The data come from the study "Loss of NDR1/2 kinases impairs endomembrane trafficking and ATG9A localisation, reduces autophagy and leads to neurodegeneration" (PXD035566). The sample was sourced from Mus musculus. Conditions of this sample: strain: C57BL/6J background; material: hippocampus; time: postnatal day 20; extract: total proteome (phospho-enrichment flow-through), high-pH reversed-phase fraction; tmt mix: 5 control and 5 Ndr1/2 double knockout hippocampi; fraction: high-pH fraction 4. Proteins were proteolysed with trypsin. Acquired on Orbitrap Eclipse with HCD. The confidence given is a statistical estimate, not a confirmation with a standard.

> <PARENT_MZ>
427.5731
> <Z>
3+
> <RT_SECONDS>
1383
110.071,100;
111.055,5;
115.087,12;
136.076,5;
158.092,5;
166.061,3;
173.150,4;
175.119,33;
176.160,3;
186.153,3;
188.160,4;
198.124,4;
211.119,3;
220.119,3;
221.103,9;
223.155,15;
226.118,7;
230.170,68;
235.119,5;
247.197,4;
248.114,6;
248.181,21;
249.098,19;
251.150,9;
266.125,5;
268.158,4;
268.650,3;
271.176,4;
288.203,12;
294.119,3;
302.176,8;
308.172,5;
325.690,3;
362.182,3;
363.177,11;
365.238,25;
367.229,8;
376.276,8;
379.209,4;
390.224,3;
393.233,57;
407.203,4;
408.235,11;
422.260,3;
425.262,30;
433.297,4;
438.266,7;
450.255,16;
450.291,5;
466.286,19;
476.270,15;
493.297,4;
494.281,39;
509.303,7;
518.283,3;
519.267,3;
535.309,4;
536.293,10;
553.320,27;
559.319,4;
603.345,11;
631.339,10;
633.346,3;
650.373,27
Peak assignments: 175.12 = y(1) +R, 288.20 = y(2) +I, 425.26 = y(3) +H, 553.32 = y(4) +Q, 650.37 = y(5) +P, 325.69 = y(5)^2, 393.23 = b(1) +[+229.1629]-Y, 494.28 = b(2) +T, 631.34 = b(3) +H, 158.09 = y(1)-NH3, 271.18 = y(2)-NH3, 408.24 = y(3)-NH3, 535.31 = y(4)-H2O, 536.29 = y(4)-NH3, 268.65 = y(4)-NH3^2, 633.35 = y(5)-NH3, 476.27 = b(2)-H2O, 365.24 = a(1), 466.29 = a(2), 603.35 = a(3), 198.12 = internal-PQ-CO, 223.16 = internal-HI-CO, 226.12 = internal-PQ, 235.12 = internal-HP, 251.15 = internal-HI, 266.13 = internal-QH, 363.18 = internal-HPQ, 379.21 = internal-QHI, 110.07 = Imm-H, 136.08 = Imm-Y, 230.17 = intact tag
Peptide candidates:
- [+229.1629]-YTHPQHIR (prob. 0.99)
Modified residues: a TMT 6/10/11-plex tag on the N-terminus; Precursor error: -1.1 ppm; Explained intensity: 74%; Backbone bonds with an ion: 7 of 7; Protein match: Malonyl-CoA-acyl carrier protein transacylase, mitochondrial (Mcat, Q8R3F5); Taxon: Mus musculus; Measured neutral mass: 1279.697 Da; Order taken from the database: none